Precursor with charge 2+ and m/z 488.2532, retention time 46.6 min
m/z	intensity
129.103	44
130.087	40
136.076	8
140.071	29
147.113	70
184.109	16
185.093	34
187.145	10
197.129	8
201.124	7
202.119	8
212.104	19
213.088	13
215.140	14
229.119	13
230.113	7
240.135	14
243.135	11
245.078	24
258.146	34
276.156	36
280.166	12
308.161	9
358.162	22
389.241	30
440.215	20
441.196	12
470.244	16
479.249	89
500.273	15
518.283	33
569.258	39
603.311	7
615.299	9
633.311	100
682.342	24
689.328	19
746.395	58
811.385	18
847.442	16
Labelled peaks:
- 147.113: y1 +K
- 276.156: y2 +E
- 389.241: y3 +L
- 518.283: y4 +E
- 633.311: y5 +D
- 746.395: y6 +L
- 847.442: y7 +T
- 230.113: b2 +QT
- 129.103: y1-H2O
- 130.087: y1-NH3
- 258.146: y2-H2O
- 500.273: y4-H2O
- 615.299: y5-H2O
- 212.104: b2-H2O
- 213.088: b2-NH3
- 440.215: b4-H2O
- 441.196: b4-NH3
- 569.258: b5-H2O
- 682.342: b6-H2O
- 811.385: b7-H2O
- 202.119: a2
- 479.249: prec-H2O²⁺
- 187.145: internal TL-CO
- 197.129: internal TL-H2O
- 201.124: internal LD-CO
- 215.140: internal TL
- 229.119: internal LD
- 243.135: internal EL
- 245.078: internal DE
- 358.162: internal LDE
Sequences that fit: {"QTLDELEK": "99%"}
Mods: none
Error: -0.2 ppm
Bond coverage: 7 of 7
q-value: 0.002
Neutral mass: 974.492 Da

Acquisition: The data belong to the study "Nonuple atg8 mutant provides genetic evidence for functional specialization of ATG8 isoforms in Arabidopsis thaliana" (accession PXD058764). The sample was sourced from Arabidopsis thaliana. Conditions of this sample: strain: Col-0; material: seedlings, 7-day-old; extract: streptavidin pull-down of biotinylated proteins, on-bead trypsin digest. Proteolytic enzyme: trypsin. The spectra come from Orbitrap Exploris 480, and fragmentation was by HCD.